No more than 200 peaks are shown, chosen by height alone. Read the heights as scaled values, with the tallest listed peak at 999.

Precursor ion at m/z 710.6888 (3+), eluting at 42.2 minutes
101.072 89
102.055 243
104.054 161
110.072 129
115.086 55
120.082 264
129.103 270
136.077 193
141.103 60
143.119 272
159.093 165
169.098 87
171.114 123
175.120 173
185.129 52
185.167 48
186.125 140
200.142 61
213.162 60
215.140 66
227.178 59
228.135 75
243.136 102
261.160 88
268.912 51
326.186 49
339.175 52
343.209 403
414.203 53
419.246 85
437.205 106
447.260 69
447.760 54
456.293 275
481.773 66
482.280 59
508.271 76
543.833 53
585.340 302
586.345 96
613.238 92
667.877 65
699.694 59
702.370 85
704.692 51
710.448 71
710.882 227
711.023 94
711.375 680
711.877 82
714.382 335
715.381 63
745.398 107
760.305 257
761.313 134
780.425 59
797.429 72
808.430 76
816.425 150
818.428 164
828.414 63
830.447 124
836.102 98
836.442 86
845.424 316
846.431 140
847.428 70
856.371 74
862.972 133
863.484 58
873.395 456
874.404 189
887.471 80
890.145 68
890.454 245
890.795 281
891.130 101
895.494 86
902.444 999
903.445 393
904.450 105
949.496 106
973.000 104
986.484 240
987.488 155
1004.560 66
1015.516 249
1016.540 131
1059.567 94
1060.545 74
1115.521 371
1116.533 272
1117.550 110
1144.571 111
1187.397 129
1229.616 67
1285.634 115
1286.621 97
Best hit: MHTQDFLLEIGMEEIPAR (confident)
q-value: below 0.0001; Observed mass: 2129.045 Da
Peak identities: 175.120 [y(1) +R], 343.209 [y(3) +PA], 456.293 [y(4) +I], 585.340 [y(5) +E], 714.382 [y(6) +E], 845.424 [y(7) +M], 902.444 [y(8) +G], 1015.516 [y(9) +I], 508.271 [y(9)^2+], 1144.571 [y(10) +E], 613.238 [b(5)], 760.305 [b(6) +F], 873.395 [b(7) +L], 437.205 [b(7)^2+], 986.484 [b(8) +L], 1115.521 [b(9) +E], 1285.634 [b(11) +IG], 326.186 [y(3)-17], 414.203 [y(7)-18^2+], 856.371 [b(7)-17], 704.692 [parent-18^3+], 141.103 [internal PA-28], 143.119 [internal IG-28], 169.098 [internal PA], 171.114 [internal IG], 215.140 [internal LE-28], 227.178 [internal LL], 243.136 [internal LE], 261.160 [internal FL], 101.072 [imm. Q], 102.055 [imm. E], 104.054 [imm. M], 110.072 [imm. H], 120.082 [imm. F], 586.345 [y(5) 13C], 715.381 [y(6) 13C], 761.313 [b(6) 13C], 846.431 [y(7) 13C], 847.428 [y(7) 13C2], 874.404 [b(7) 13C], 903.445 [y(8) 13C], 904.450 [y(8) 13C2], 987.488 [b(8) 13C], 1116.533 [b(9) 13C]

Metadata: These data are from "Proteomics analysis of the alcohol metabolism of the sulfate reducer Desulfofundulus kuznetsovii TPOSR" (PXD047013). The sample was sourced from Desulfofundulus sp. TPOSR. Sample details: strain: TPOSR (DSM 110707); genome: GCF_011393055.1; material: cells; treatment: lactate (20 mM) as electron donor; time: mid-exponential phase. Enzymatic digestion was performed using trypsin. The spectra come from Orbitrap Exploris 480, and fragmentation was by HCD.